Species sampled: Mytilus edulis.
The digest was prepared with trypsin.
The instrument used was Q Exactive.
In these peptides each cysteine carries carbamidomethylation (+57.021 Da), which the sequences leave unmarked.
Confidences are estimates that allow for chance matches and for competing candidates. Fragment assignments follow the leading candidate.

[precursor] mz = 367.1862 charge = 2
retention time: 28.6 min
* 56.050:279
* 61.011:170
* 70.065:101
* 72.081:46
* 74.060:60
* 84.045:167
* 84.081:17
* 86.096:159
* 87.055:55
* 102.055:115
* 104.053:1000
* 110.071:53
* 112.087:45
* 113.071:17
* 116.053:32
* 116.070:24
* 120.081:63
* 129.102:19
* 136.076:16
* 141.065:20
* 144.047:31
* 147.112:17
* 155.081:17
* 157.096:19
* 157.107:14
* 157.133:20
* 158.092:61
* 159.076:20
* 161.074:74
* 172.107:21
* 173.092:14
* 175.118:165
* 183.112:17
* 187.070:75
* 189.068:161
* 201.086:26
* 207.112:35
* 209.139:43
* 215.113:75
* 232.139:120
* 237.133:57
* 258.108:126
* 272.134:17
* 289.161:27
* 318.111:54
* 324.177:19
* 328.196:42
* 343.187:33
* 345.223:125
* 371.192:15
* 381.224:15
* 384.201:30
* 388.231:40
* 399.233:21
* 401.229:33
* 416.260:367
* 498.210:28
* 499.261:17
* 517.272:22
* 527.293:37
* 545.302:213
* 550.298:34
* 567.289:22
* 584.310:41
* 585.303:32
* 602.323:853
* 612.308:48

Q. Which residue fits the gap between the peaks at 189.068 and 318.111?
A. The distance between the peaks is 129.043, which fits the residue mass of glutamine (Q) with deamidation, 129.043.

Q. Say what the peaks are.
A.
  175.118 y1
  232.139 y2
  345.223 y3
  416.260 y4
  545.302 y5
  602.323 y6
  189.068 b2
  318.111 b3
  157.107 y1-H2O
  158.092 y1-NH3
  215.113 y2-NH3
  328.196 y3-NH3
  399.233 y4-NH3
  161.074 a2
  159.076 int. GQ(deam)-CO
  173.092 int. Q(deam)A-CO
  187.070 int. GQ(deam)
  201.086 int. Q(deam)A
  258.108 int. GQ(deam)A
  371.192 int. GQ(deam)AL
  86.096 imm(L/I)
  104.053 imm(M)
  112.087 imm(R-NH3)

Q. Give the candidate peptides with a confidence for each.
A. MGQ(deam)ALGR
P(correct): 0.99

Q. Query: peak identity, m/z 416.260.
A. m/z 416.260 is due to y4, that is, the last 4 residues (ALGR), charge 1+.

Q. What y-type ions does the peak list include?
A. y1, y2, y3, y4, y5 and y6.

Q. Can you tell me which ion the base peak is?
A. At m/z 104.053 the ion is imm(M), which denotes the immonium ion of methionine.

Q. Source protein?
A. ARMC4 (MEDL_50782, A0A8S3U380), residues 1 to 7.